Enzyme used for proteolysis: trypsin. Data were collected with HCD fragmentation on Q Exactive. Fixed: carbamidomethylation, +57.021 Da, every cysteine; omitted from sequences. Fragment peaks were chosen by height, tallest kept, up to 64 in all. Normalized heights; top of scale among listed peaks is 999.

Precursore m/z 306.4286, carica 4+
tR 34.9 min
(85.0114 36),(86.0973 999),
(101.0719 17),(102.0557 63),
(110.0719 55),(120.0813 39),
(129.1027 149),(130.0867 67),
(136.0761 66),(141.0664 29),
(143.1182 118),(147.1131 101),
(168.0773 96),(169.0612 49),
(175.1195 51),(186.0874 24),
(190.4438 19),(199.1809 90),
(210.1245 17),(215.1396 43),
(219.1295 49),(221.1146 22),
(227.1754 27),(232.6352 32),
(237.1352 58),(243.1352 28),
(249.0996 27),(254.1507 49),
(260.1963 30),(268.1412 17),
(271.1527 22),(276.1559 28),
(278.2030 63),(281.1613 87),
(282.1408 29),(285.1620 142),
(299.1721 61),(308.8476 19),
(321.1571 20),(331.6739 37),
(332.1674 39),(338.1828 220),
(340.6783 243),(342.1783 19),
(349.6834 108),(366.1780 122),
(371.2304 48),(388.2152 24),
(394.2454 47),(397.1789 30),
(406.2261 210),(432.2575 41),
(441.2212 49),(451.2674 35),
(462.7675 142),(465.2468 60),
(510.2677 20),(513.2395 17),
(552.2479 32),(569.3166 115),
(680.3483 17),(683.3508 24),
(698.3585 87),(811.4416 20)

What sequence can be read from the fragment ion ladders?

The precursor appears at m/z 306.4286 with charge 4+; its neutral mass is 1221.685 Da.

y fragments, read from the C-terminus, starting with one water and one proton (19.018):
y1 147.1131: +128.0953 = K
y2 276.1559: +129.0428 = E
y3 432.2575: +156.1016 = R
y4 569.3166: +137.0591 = H
y5 698.3585: +129.0419 = E
y6 811.4416: +113.0831 = L/I
Subtract the last y ion from the whole peptide (MH+): 411.25 = an unassigned stretch

b series, N-terminal end first, starting from the mass of a proton (1.007):
b2 186.0874: +185.0801 = maybe A + N, or G + Q; order not shown
b3 299.1721: +113.0847 = L/I

Given the precursor mass, the b ion at 299.1721 and the y ion at 811.4416 break bonds that are 113.09 apart: L/I

From these steps alone: [185.0801]LLLEHREK. L stands for leucine or isoleucine, which have the same mass.

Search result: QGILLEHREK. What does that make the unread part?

QG weighs 185.080, for the gap of 185.0801.
Calculated mass 1221.683 Da; observed 1221.685 Da.

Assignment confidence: 0.99
Fragment annotation:
ion	m/z
imm. L/I	86.10
y5-H2O++	340.68
y6++	406.23
y1-H2O	129.10
y4++	285.16
y7++	462.77
y4	569.32
y5++	349.68
y1	147.11
b2-H2O	168.08
internal IL-CO	199.18
y5	698.36
b3-H2O	281.16
y1-NH3	130.09
imm. E	102.06
b3	299.17
imm. H	110.07
b2-NH3	169.06
b4-H2O	394.25
internal LE-CO	215.14
y3	432.26
y2	276.16
internal LE	243.14
internal IL	227.18
b2	186.09
y6+++	271.15
y6	811.44
y4+++	190.44
y7+++	308.85
y5-H2O	680.35
a1	101.07